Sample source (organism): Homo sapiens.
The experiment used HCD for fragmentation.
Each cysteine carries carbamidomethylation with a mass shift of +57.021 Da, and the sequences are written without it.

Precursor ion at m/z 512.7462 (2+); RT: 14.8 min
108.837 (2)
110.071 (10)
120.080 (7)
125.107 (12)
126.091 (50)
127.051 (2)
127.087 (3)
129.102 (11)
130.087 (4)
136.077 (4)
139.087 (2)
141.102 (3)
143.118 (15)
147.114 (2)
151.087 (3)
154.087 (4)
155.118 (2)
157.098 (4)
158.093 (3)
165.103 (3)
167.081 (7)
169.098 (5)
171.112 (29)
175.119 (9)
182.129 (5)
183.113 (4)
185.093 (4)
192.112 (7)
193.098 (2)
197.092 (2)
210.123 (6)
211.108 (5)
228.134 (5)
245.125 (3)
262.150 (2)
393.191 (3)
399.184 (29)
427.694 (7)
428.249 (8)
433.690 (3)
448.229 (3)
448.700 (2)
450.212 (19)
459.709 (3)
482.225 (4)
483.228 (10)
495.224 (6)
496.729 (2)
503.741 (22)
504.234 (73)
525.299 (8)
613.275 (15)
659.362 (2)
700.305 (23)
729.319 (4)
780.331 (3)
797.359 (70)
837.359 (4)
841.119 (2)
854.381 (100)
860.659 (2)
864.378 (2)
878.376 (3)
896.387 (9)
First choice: [Acetyl]-KGPSYGMSR
Probability correct: 99%
Calculated monoisotopic mass: 1023.4808 Da
Precursor mass error: -2.8 ppm
Share of listed intensity explained: 68%
Bond coverage: 8 of 8
From protein: Transgelin (TAGLN, Q01995)
Protein's organism: Homo sapiens
Neutral mass: 1023.478 Da
Stretches of unproven order: none
Explained peaks: [(175.119, "y1"), (262.150, "y2"), (393.191, "y3"), (450.212, "y4"), (613.275, "y5"), (700.305, "y6"), (797.359, "y7"), (399.184, "y7(2+)"), (854.381, "y8"), (427.694, "y8(2+)"), (171.112, "b1"), (228.134, "b2"), (158.093, "y1-NH3"), (245.125, "y2-NH3"), (780.331, "y7-NH3"), (837.359, "y8-NH3"), (210.123, "b2-H2O"), (211.108, "b2-NH3"), (143.118, "a1"), (503.741, "parent-H2O(2+)"), (504.234, "parent-NH3(2+)"), (157.098, "internal PS-CO"), (167.081, "internal PS-H2O"), (185.093, "internal PS"), (136.077, "imm Y")]